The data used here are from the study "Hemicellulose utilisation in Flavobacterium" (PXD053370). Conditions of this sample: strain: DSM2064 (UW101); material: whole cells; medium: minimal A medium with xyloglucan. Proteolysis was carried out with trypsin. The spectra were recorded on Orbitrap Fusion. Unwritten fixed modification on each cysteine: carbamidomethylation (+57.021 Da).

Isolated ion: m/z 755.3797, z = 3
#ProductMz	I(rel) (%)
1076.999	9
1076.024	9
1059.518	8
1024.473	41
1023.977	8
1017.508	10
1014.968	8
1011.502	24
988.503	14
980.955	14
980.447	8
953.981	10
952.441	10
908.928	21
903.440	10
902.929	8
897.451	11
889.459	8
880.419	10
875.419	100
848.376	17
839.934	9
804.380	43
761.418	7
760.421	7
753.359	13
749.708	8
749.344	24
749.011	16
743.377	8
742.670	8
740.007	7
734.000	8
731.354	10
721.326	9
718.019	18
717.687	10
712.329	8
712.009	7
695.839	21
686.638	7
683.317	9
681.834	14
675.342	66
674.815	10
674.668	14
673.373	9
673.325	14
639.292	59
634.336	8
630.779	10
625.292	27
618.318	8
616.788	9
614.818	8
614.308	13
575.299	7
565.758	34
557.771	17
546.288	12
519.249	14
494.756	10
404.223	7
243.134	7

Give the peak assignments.
243.134,b2
557.771,b9++
575.299,y5
614.308,b10++
674.668,y17+++
695.839,b11++
717.687,y18+++
718.019,y18+++ 13C
749.708,precursor-NH3+++
753.359,b12++
839.934,y14++
897.451,y15++
902.929,b15++
953.981,y16++
1011.502,y17++
1059.518,b18++
1076.024,y18++

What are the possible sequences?
IEDIDKREDIYDAIDALEK - secure